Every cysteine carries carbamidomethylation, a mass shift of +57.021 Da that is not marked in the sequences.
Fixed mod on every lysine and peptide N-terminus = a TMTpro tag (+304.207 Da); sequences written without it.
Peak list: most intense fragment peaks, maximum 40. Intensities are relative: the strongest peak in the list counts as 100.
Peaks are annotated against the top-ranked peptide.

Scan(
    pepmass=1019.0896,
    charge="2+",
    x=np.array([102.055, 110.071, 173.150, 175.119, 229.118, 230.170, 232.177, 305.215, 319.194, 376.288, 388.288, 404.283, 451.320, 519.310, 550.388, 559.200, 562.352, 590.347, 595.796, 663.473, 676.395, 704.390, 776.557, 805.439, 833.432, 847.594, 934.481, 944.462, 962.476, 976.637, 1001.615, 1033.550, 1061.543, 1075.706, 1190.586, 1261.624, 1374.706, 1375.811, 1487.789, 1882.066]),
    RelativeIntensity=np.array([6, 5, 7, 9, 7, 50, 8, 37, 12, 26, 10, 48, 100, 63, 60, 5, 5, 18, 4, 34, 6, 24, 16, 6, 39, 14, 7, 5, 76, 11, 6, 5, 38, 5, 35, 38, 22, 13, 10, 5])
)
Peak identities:
y(1) +K: 451.320
y(2) +V: 550.388
y(3) +I: 663.473
y(4) +L: 776.557
y(5) +A: 847.594
y(6) +E: 976.637
y(7) +V: 1075.706
b(1) +V: 404.283
b(2) +D: 519.310
b(3) +A: 590.347
b(4) +N: 704.390
b(5) +E: 833.432
b(6) +E: 962.476
b(7) +V: 1061.543
b(8) +E: 1190.586
b(9) +A: 1261.624
b(10) +L: 1374.706
b(11) +I: 1487.789
b(6)-18: 944.462
a(1): 376.288
a(3): 562.352
a(4): 676.395
a(5): 805.439
a(6): 934.481
a(7): 1033.550
internal EV: 229.118
imm. E: 102.055
intact tag: 305.215
Match: VDANEEVEALIVK
Probability correct: 99%
Molecular formula: C78[13C]14H155N17[15N]4O29; Organism: Homo sapiens; Neutral mass: 2036.165 Da; Residues whose order the peaks leave open: none

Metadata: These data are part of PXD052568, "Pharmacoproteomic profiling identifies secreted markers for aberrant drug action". This one is from Homo sapiens. Sample conditions: strain: HepaRG. Cleavage enzyme: trypsin.